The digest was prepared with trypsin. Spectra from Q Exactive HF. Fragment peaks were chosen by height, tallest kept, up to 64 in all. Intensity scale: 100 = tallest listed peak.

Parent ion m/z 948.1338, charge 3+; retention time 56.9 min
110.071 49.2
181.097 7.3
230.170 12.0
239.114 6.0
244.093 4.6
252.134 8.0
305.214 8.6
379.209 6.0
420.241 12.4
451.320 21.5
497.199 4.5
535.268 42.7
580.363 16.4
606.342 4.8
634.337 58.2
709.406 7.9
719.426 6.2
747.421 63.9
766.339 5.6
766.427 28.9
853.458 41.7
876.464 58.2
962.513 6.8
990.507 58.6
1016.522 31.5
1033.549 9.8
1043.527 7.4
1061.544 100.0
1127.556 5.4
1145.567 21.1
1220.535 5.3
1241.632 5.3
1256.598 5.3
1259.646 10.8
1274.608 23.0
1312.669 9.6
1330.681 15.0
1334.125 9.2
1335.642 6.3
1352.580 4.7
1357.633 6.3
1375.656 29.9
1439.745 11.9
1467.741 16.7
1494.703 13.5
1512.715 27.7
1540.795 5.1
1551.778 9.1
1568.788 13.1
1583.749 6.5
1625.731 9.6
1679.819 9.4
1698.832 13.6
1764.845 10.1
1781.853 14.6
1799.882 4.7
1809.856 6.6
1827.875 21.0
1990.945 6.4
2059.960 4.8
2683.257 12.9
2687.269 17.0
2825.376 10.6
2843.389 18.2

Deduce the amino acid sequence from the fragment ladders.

With a charge of 3+, the precursor at m/z 948.1338 amounts to 2841.380 Da as a neutral molecule.

y ladder, read from the C-terminal end, beginning with water plus a proton (19.018):
y1 451.320: +432.302 = K(+304.21)
y2 580.363: +129.043 = E
y3 709.406: +129.043 = E
y4 766.427: +57.021 = G
y5 853.458: +87.031 = S
y6 1016.522: +163.064 = Y
y7 1145.567: +129.045 = E
y8 1274.608: +129.041 = E
y9 1375.656: +101.048 = T
y10 1512.715: +137.059 = H
y11 1583.749: +71.034 = A
y13 1781.853: +198.104 = maybe P + T; order not shown
Last y ion to MH+: 1060.53 = a stretch of undetermined residues

The b ladder begins at 1.007 (a proton) and is read from the N-terminus:
b1 420.241: +419.234 = D with the terminal +304.21
b2 535.268: +115.027 = D
b3 634.337: +99.069 = V
b4 747.421: +113.084 = L/I
b5 876.464: +129.043 = E
b6 990.507: +114.043 = N
b7 1061.544: +71.037 = A
b9 1259.646: +198.102 = maybe P + T; order not shown
b10 1330.681: +71.035 = A
b11 1467.741: +137.060 = H
b12 1568.788: +101.047 = T

So far the sequence reads (tmtpro)-DDVLENA(198.102 Da)AHTEEYSGEEK(tmtpro), with masses in place of the unread parts. Read L as L or I.

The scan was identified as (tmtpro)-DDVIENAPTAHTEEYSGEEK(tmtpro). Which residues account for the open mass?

198.102 = PT (calculated 198.100)
Peptide mass: 2841.380 Da (calculated).

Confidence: almost certain
Peak labels: y_1 (451.320), y_2 (580.363), y_3 (709.406), y_4 (766.427), y_5 (853.458), y_6 (1016.522), y_7 (1145.567), y_8 (1274.608), y_9 (1375.656), y_10 (1512.715), y_11 (1583.749), y_13 (1781.853), b_1 (420.241), b_2 (535.268), b_3 (634.337), b_4 (747.421), b_5 (876.464), b_6 (990.507), b_7 (1061.544), b_9 (1259.646), b_10 (1330.681), b_11 (1467.741), b_12 (1568.788), y_7-H2O (1127.556), y_8-H2O (1256.598), y_9-H2O (1357.633), y_10-H2O (1494.703), b_7-H2O (1043.527), b_9-H2O (1241.632), b_10-H2O (1312.669), b_13-H2O (1679.819), b_14-NH3 (1809.856), a_3 (606.342), a_4 (719.426), a_6 (962.513), a_7 (1033.549), a_11 (1439.745), a_12 (1540.795), HT internal (239.114), EN internal (244.093), HTEE internal (497.199), Imm-H (110.071), whole tag (305.214)